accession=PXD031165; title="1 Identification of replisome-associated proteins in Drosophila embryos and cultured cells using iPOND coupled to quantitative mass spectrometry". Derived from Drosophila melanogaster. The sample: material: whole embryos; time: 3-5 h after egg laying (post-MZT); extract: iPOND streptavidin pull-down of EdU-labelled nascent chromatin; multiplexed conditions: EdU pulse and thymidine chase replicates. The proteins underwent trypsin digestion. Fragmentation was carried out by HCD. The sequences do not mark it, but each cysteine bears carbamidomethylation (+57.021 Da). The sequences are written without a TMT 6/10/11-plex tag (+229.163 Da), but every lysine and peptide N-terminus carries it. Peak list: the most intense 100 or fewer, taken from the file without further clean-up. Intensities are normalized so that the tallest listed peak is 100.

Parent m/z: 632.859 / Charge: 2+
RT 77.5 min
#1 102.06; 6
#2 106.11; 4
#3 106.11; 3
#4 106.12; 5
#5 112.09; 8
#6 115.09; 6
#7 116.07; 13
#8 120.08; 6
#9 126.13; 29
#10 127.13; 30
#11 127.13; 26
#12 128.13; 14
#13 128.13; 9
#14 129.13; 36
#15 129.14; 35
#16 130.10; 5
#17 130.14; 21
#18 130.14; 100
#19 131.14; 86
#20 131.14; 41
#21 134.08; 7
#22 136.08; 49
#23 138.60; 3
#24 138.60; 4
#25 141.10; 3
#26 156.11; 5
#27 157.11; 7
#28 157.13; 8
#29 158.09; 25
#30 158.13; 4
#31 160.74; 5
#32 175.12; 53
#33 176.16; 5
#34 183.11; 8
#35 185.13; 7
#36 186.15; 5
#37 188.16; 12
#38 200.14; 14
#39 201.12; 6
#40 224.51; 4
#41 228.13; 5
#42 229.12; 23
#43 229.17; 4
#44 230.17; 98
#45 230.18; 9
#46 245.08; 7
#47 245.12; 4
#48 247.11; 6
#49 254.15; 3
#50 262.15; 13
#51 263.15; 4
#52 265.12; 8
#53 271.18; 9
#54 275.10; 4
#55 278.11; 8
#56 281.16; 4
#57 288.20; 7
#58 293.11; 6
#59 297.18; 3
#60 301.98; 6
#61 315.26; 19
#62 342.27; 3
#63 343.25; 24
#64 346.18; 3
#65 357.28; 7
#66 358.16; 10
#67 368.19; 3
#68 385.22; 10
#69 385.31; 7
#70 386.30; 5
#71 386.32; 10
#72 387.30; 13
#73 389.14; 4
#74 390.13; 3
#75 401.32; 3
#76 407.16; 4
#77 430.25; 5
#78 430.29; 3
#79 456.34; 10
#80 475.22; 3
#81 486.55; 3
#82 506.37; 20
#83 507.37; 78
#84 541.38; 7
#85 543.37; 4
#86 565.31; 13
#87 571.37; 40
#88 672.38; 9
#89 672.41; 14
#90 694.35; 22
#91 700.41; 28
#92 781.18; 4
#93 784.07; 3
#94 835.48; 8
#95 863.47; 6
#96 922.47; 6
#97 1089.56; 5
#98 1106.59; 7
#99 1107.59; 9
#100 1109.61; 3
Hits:
1. ILDEYNLR, probability 99%
Mods: only the fixed ones | Bond coverage: 7 of 7 | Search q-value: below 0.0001 | Source protein: 17S U2 SnRNP complex component HTATSF1 (barc, Q7K204) | Position in protein: 351-358 | Neutral mass: 1263.703 Da
Marked peaks: [(175.12, "y1 +R"), (288.20, "y2 +L"), (565.31, "y4 +YN"), (694.35, "y5 +E"), (922.47, "y7 +LD"), (343.25, "b1 +I"), (456.34, "b2 +L"), (571.37, "b3 +D"), (700.41, "b4 +E"), (863.47, "b5 +Y"), (157.11, "y1-H2O"), (158.09, "y1-NH3"), (271.18, "y2-NH3"), (385.22, "y3-NH3"), (315.26, "a1"), (543.37, "a3"), (672.41, "a4"), (835.48, "a5"), (358.16, "internal LDE"), (389.14, "internal EYN-H2O"), (407.16, "internal EYN"), (102.06, "imm E"), (112.09, "imm R-NH3"), (136.08, "imm Y"), (230.17, "intact tag"), (126.13, "reporter ion"), (127.13, "reporter ion"), (127.13, "reporter ion"), (128.13, "reporter ion"), (128.13, "reporter ion"), (129.13, "reporter ion"), (129.14, "reporter ion"), (130.14, "reporter ion"), (130.14, "reporter ion"), (131.14, "reporter ion"), (131.14, "reporter ion")]